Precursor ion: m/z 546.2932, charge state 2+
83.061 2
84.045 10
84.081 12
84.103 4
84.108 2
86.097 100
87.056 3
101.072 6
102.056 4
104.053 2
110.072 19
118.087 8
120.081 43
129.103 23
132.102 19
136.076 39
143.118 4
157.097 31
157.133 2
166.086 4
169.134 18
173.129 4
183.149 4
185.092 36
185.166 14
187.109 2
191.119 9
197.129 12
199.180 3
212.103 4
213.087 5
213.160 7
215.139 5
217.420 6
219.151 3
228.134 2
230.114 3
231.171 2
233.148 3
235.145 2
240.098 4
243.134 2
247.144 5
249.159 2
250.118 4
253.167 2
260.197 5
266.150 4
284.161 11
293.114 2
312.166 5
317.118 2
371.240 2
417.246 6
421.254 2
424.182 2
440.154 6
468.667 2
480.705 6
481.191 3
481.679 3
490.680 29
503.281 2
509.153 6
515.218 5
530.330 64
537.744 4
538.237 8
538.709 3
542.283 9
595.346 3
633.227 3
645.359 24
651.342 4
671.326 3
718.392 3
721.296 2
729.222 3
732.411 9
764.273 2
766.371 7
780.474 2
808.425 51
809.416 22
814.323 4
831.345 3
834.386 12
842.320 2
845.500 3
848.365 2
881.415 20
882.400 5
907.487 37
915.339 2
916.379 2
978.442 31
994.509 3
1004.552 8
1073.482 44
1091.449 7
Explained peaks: 84.045 imm. E-H2O; 86.097 imm. L/I; 102.056 imm. E; 132.102 y1; 136.076 imm. Y; 157.097 a2; 169.134 internal-PV-CO; 185.092 b2; 197.129 internal-PV; 243.134 y2-H2O; 266.150 b3-H2O; 284.161 b3; 417.246 y3; 530.330 y4; 645.359 y5; 808.425 y6; 907.487 y7; 1004.552 y8
Best candidate: SPVYDIREL - firm, 99%
Modified residues: none; Bonds covered: 7 of 8; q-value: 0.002; From protein: RING finger protein unkempt homolog (UNK, Q9C0B0); Position in protein: 158-166; Protein's organism: Homo sapiens; Observed mass: 1090.572 Da; Order taken from the database: R7-E8

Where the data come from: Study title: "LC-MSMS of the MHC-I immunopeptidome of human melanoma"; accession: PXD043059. The sample was taken from Homo sapiens. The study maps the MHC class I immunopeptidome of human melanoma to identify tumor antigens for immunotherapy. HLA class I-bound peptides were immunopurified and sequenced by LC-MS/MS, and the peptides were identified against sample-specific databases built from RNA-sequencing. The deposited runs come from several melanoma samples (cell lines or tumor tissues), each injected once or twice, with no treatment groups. Sample conditions: extract: MHC class I immunoprecipitated peptides. The peptides were measured without protease digestion. The measurements were made on orbitrap.